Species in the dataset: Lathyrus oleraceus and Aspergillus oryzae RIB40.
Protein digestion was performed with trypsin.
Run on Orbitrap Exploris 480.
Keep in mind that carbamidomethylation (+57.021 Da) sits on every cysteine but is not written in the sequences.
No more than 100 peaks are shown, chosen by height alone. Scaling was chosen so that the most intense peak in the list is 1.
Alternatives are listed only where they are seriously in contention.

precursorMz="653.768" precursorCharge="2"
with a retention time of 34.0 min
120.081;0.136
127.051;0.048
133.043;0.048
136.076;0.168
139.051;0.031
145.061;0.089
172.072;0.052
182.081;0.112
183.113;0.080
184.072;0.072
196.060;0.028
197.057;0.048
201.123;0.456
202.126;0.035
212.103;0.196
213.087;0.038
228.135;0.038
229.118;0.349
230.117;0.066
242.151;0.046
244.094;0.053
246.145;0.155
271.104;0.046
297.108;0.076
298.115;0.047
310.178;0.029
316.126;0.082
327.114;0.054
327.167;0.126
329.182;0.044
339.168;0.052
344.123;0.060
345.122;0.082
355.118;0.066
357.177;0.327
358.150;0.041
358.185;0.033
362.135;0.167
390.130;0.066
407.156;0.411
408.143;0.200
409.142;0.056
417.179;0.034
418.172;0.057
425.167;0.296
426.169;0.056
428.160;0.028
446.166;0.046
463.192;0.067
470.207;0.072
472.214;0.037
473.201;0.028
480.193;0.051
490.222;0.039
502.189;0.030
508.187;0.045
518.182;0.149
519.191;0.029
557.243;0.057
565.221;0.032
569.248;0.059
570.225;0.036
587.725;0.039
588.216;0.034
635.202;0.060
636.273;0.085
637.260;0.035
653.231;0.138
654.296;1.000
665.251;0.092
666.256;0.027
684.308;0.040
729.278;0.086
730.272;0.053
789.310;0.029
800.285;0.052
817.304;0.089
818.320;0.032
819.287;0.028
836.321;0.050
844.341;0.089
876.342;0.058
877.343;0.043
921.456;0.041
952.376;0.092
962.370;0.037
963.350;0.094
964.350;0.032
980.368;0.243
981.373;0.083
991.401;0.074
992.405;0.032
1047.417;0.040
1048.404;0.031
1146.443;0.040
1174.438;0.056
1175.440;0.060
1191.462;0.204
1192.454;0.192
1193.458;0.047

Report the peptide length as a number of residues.
It contains 12 residues.

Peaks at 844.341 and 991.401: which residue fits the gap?
The gap comes to 147.060. The residue that fits is phenylalanine (F), residue mass 147.068.

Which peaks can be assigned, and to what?
immonium F (120.081), b2-H2O (127.051), immonium C(cam) (133.043), immonium Y (136.076), b2 (145.061), b3-H2O (184.072), y2-H2O (212.103), y2-NH3 (213.087), y2 (230.117), b4-H2O (298.115), b4 (316.126), y3 (327.167), internal CGH (355.118), internal GHY (358.150), b5-NH3 (446.166), b5 (463.192), y4-NH3 (473.201), y4 (490.222), internal FCGH (502.189), internal CGHY (518.182), b11-NH3(2+) (587.725), y6 (684.308), a8 (789.310), b8-NH3 (800.285), b8 (817.304), y7 (844.341), a9 (952.376), b9-H2O (962.370), b9-NH3 (963.350), b9-NH3 isotope (964.350), b9 (980.368), b9 isotope (981.373), y8 (991.401), y8 isotope (992.405), b11-NH3 (1174.438), b11-NH3 isotope (1175.440), b11 (1191.462)

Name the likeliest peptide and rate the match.
#1 GSGNFCGHYPNP (99%)

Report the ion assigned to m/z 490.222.
Ion: y4. m/z: 490.222. Corresponds to the last 4 residues (YPNP), charge 1+.